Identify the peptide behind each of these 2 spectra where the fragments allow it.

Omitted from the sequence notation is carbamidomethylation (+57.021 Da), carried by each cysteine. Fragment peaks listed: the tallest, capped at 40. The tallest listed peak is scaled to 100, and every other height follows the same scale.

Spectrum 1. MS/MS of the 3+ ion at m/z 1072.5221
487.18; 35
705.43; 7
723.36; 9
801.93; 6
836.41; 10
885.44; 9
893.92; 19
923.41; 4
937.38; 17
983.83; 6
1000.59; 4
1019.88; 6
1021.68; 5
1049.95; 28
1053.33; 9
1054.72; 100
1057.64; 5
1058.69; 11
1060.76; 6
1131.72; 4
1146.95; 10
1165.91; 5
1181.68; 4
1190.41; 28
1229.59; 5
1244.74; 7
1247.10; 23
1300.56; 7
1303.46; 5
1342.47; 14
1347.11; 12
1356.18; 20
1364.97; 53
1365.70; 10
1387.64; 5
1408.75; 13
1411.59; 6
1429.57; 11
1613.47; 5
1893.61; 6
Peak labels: 487.18 = y4+, 885.44 = y8+, 801.93 = y16++, 893.92 = y18++ +PS, 937.38 = y19++ +S, 1146.95 = y24++, 1190.41 = y25++ +S, 1247.10 = y26++ +I, 1303.46 = y27++ +I, 1408.75 = y29++ +PI, 723.36 = b8+, 836.41 = b9+ +I, 923.41 = b10+ +S, 1342.47 = b15+, 1429.57 = b16+ +S, 1058.69 = b24++, 1165.91 = b26++ +TN, 1364.97 = b30++, 1181.68 = y25-H2O++, 705.43 = b8-H2O+, 1411.59 = b16-H2O+, 1356.18 = b30-H2O++, 1049.95 = b24-H2O++ or b24-NH3++
Ranked matches:
  GASPSPIIISGSSSTSPSGPSSSSTNPMGIPTNR - 0.90
Formula: C132H219N39O52S
Calculated monoisotopic mass: 3214.5412 Da
Cleavages seen: 11 of 33

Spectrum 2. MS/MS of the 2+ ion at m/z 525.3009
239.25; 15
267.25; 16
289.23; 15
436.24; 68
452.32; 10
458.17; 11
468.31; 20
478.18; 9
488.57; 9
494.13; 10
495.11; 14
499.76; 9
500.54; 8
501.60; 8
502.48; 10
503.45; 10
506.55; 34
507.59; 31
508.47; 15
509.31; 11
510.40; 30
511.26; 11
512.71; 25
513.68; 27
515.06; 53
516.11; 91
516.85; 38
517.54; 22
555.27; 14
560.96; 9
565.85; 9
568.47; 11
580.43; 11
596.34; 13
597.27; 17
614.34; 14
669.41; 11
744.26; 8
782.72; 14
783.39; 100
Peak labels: nothing assigned
Ranked matches: unknown

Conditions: Organism of origin: Saccharomyces cerevisiae. Conditions of this sample: material: daughter cells; treatment: alpha-factor synchronization; time: one cell cycle after G1 release; fraction: fraction 24. Cleaved with trypsin. Acquired on LTQ Orbitrap. Fragments were measured at unit resolution, so match them within 0.5 m/z.